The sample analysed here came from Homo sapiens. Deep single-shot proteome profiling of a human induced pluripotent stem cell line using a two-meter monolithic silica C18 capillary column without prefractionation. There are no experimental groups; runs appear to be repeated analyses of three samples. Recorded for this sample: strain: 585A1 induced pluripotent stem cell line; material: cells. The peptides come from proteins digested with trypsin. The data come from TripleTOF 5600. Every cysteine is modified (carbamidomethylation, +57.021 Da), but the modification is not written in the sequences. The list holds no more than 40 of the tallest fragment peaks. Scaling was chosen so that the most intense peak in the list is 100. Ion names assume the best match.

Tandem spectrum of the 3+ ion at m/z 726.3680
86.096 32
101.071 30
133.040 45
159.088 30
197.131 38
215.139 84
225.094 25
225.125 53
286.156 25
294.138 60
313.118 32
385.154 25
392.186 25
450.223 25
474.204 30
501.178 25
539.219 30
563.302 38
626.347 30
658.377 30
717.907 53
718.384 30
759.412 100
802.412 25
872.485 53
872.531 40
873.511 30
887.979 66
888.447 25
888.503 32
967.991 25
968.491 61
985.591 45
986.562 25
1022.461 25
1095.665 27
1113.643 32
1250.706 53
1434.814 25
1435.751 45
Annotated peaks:
mz,ion
86.096,imm L/I
101.071,imm Q
215.139,a2
225.125,b2-H2O
286.156,y2-NH3
385.154,b3-H2O
539.219,b5-H2O
658.377,y5
717.907,y12++
759.412,y6
802.412,y13-NH3++
872.485,y7
887.979,y15++
967.991,y16++
985.591,y8
1113.643,y9
1250.706,y10
1434.814,y12
Likeliest peptide: ELCGPWPSHQLLTNQLQR
Est. probability: 90%
Calculated mass: 2176.0848 Da
Neutral mass: 2176.082 Da